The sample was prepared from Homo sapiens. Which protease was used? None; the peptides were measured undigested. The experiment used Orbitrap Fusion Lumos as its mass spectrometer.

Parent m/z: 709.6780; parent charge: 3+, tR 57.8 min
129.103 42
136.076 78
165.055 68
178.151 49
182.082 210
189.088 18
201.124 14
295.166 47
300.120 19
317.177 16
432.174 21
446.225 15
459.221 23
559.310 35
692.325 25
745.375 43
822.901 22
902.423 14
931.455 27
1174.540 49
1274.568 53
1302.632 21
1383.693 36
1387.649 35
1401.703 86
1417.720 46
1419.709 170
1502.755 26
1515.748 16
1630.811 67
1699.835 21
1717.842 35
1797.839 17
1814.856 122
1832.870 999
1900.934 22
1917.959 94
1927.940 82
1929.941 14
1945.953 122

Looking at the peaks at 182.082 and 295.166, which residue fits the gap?
The distance between the peaks is 113.084, which fits the residue mass of leucine or isoleucine (L/I), 113.084.

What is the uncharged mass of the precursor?
2126.012 Da, i.e. (m/z − 1.00728) × 3.

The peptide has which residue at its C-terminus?
Y, tyrosine.

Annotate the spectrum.
136.076 is immonium Y, 182.082 is y1, 189.088 is b2, 201.124 is VT internal, 295.166 is y2, 300.120 is b3-H2O, 432.174 is TQSD internal, 446.225 is b4, 559.310 is b5, 745.375 is b7, 931.455 is b8, 1174.540 is b10, 1302.632 is b11, 1383.693 is b12-H2O, 1401.703 is b12, 1502.755 is b13, 1630.811 is b14, 1699.835 is b15-H2O, 1717.842 is b15, 1814.856 is b16-H2O, 1832.870 is b16, 1917.959 is a17, 1927.940 is b17-H2O, 1945.953 is b17

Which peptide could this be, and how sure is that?
  TSEKLGEWNEKVTQSDLY | very high

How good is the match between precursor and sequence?
The mass error is -2.2 ppm, as the calculated m/z is 709.6795.

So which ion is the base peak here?
The annotation at m/z 1832.870 is b16, which stands for the first 16 residues (TSEKLGEWNEKVTQSD), charge 1+.

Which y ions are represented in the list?
y1 and y2.